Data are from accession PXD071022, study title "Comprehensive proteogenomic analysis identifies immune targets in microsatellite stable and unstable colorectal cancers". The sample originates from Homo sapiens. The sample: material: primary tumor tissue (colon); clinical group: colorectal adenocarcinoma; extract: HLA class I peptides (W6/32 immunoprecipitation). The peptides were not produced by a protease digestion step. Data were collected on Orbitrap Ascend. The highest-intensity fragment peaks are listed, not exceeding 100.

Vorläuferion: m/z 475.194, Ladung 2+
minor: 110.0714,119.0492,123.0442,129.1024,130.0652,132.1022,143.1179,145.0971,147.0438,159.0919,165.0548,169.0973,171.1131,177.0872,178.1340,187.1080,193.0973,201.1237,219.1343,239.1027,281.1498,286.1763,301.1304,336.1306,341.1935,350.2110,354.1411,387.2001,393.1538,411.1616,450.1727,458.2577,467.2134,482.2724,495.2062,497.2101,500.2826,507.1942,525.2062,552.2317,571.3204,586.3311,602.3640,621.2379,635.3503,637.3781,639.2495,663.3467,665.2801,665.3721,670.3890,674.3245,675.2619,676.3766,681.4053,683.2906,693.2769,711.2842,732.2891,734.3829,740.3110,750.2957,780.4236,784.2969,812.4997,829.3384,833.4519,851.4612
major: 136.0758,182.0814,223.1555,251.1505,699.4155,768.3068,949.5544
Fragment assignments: 182.08: y_1 +Y, 239.10: y_2 +G, 354.14: b_3 +ESH, 411.16: b_4 +G, 525.21: b_6 +GG, 711.28: b_7 +W, 768.31: b_8 +G, 336.13: b_3-H2O, 393.15: b_4-H2O, 450.17: b_5-H2O, 507.19: b_6-H2O, 693.28: b_7-H2O, 750.30: b_8-H2O, 497.21: a_6, 683.29: a_7, 740.31: a_8, 301.13: int GGW, 110.07: immonium H, 136.08: immonium Y, 159.09: immonium W
Best hit: ESHGGGWGY - firm, 99%
PTMs: none
Chemical formula: C42H52N12O14
Monoisotopic mass: 948.3726 Da
Intensity explained: 32%
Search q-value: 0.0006
Protein match: E3 ubiquitin-protein ligase MYCBP2 (MYCBP2, O75592)
Protein positions: 1238-1246
Organism: Homo sapiens
Precursor neutral mass: 948.373 Da